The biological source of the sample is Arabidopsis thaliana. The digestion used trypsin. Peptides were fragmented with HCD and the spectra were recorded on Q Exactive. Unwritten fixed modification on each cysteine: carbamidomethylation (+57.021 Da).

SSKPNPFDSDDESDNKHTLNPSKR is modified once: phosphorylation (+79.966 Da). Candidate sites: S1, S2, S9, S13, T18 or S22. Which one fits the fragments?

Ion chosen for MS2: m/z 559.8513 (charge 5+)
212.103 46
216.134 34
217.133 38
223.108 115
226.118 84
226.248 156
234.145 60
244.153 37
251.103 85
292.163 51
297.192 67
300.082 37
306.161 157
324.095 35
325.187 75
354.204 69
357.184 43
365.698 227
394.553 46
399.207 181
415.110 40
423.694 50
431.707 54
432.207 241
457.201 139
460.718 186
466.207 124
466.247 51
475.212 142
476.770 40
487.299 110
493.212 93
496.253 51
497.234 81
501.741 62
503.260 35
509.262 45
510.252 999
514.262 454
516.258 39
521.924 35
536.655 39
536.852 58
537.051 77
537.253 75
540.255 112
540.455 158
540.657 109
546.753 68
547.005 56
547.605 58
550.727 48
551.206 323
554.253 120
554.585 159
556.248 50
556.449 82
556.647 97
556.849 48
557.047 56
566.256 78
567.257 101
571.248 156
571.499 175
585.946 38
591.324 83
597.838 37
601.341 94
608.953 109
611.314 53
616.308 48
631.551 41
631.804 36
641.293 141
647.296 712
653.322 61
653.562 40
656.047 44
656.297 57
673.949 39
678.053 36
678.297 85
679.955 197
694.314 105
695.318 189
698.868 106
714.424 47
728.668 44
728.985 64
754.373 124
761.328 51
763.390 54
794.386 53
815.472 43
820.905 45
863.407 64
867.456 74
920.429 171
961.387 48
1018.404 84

The site is S9, and the peptide is written SSKPNPFDS(+79.97)DDESDNKHTLNPSKR. Ion(s) y(14)+++ at 547.605, y(12)++ at 698.868 and y(13)++ at 763.390: match for S9, no match for S13. Take b(6)++ at 306.161, b(5) at 514.262 and y(17)+++ at 679.955: this evidence fits S9 and not S2. Supporting ion data: b(6)++ at 306.161, b(5) at 514.262 and y(17)+++ at 679.955. Fit: S9, not S1.

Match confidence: secure
Peak labels:
244.153: y(4)++
306.161: b(6)++
325.187: int LNP
466.247: y(12)+++
476.770: y(8)++
487.299: y(4)
496.253: b(5)-H2O
497.234: b(5)-NH3
509.262: y(13)+++
514.262: b(5)
540.255: p-H3PO4^5
540.455: p-H3PO4^5 iso1
540.657: p-H3PO4^5 iso2
547.605: y(14)+++
556.248: p-H2O^5
556.449: p-NH3^5
556.647: p-NH3^5 iso1
556.849: p-NH3^5 iso2
557.047: p-NH3^5 iso3
571.248: int PNPFD
585.946: y(15)+++
597.838: y(10)++
601.341: y(5)
611.314: b(6)
679.955: y(17)+++
698.868: y(12)++
714.424: y(6)
761.328: y(19)+++
763.390: y(13)++
815.472: y(7)
820.905: y(14)++